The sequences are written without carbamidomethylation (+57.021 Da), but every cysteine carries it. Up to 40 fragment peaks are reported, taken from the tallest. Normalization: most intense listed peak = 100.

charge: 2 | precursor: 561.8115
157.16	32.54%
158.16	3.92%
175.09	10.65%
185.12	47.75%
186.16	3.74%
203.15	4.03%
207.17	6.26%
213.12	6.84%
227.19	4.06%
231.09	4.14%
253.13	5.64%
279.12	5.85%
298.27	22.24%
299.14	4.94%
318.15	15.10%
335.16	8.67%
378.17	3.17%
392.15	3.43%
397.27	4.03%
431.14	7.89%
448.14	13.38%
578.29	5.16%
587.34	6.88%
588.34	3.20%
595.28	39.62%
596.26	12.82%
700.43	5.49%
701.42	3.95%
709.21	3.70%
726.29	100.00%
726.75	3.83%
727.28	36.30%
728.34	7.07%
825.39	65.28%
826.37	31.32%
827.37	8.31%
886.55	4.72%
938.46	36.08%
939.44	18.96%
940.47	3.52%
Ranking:
* ALLVMFICR (confidence 99%)
PTMs: only the fixed ones
Theoretical neutral mass: 1121.6089 Da
Precursor mass error: -0.4 ppm
Backbone bonds with an ion: 7 of 8
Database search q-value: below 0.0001
Stretches of unproven order: A1-L2
Marked peaks:
157.16	32.54% <a2>
158.16	3.92% <none>
175.09	10.65% <y1>
185.12	47.75% <b2>
186.16	3.74% <none>
203.15	4.03% <none>
207.17	6.26% <none>
213.12	6.84% <none>
227.19	4.06% <none>
231.09	4.14% <none>
253.13	5.64% <none>
279.12	5.85% <none>
298.27	22.24% <b3 or y4(2+)>
299.14	4.94% <none>
318.15	15.10% <y2-NH3>
335.16	8.67% <y2>
378.17	3.17% <none>
392.15	3.43% <none>
397.27	4.03% <b4>
431.14	7.89% <y3-NH3>
448.14	13.38% <y3>
578.29	5.16% <y4-NH3>
587.34	6.88% <none>
588.34	3.20% <none>
595.28	39.62% <y4>
596.26	12.82% <y4 iso1>
700.43	5.49% <none>
701.42	3.95% <none>
709.21	3.70% <y5-NH3>
726.29	100.00% <y5>
726.75	3.83% <none>
727.28	36.30% <none>
728.34	7.07% <none>
825.39	65.28% <y6>
826.37	31.32% <y6 iso1>
827.37	8.31% <none>
886.55	4.72% <none>
938.46	36.08% <y7>
939.44	18.96% <y7 iso1>
940.47	3.52% <none>

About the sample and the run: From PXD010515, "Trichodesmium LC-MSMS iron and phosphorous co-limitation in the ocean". Sampled organism(s): Trichodesmium erythraeum IMS101. Recorded for this sample: strain: IMS101. Digested with trypsin. The instrument in this experiment was Orbitrap Fusion. The fragment scans are low resolution (about ±0.5 m/z).